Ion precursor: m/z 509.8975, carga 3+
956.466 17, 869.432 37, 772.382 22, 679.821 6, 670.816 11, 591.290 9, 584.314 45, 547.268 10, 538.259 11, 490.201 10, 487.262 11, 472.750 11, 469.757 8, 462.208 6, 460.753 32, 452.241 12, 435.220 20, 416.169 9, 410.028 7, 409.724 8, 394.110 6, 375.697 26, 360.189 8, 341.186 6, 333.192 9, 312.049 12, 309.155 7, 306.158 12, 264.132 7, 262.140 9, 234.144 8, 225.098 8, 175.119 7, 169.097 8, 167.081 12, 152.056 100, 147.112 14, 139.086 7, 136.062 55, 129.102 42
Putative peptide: VS[Phospho]PAHSPPENGLDK 98%
Elemental formula: C62H99N18O25P | Monoisotopic mass: 1526.6766 Da | Backbone bonds with an ion: 6 of 13 | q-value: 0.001 | From protein: Transducin-like enhancer protein 3 (TLE3, Q04726) | Position in protein: 262-275 | Protein's organism: Homo sapiens | Observed mass: 1526.671 Da | Order taken from the database: V1-A4, P8-L12
Fragment assignments:
- 129.10: y(1)-H2O
- 147.11: y(1)
- 169.10: b(2)-H3PO4
- 262.14: y(2)
- 435.22: y(8)²⁺
- 538.26: y(10)-H2O²⁺
- 547.27: y(10)²⁺
- 772.38: y(7)
- 869.43: y(8)
- 956.47: y(9)

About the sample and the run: The sample was prepared from Homo sapiens. Recorded for this sample: material: cancer cell line. Peptides were produced with trypsin as the protease. Instrument for these spectra: Q Exactive Plus.